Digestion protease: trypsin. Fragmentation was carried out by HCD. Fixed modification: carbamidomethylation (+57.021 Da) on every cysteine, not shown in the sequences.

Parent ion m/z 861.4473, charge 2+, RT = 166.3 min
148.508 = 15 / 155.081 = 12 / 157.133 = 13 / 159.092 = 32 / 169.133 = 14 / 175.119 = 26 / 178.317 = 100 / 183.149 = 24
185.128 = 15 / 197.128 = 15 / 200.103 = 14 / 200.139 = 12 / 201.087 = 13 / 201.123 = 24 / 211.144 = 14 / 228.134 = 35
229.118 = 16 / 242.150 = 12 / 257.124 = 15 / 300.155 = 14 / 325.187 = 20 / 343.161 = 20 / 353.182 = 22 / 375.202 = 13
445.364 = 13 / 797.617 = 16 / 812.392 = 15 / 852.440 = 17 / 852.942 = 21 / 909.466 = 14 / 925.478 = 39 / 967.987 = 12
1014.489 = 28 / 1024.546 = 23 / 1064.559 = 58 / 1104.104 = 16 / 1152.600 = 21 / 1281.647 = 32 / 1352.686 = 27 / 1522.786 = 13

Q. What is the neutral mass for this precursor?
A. 1720.880 Da, found by subtracting 1.00728 from the m/z and multiplying the difference by 2.

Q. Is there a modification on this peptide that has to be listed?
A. No.

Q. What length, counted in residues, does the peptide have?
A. 15 residues.

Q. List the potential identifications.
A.
- QAGLAEQVLEFVFDR: secure, 99%

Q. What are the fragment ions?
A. 175.12 = y1+ | 812.39 = y6+ | 925.48 = y7+ | 1024.55 = y8+ | 1152.60 = y9+ | 1281.65 = y10+ | 1352.69 = y11+ | 1522.79 = y13+ | 200.10 = b2+ | 257.12 = b3+ | 353.18 = b4-NH3+ | 852.44 = p-H2O++ | 242.15 = int(AGL) | 852.94 = p-H2O++ isotope

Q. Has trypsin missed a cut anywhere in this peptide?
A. None were missed.

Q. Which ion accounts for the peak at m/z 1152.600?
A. For m/z 1152.600, the assignment is y9+: the last 9 residues (QVLEFVFDR), charge 1+.

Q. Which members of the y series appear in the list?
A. y1, y6, y7, y8, y9, y10, y11 and y13.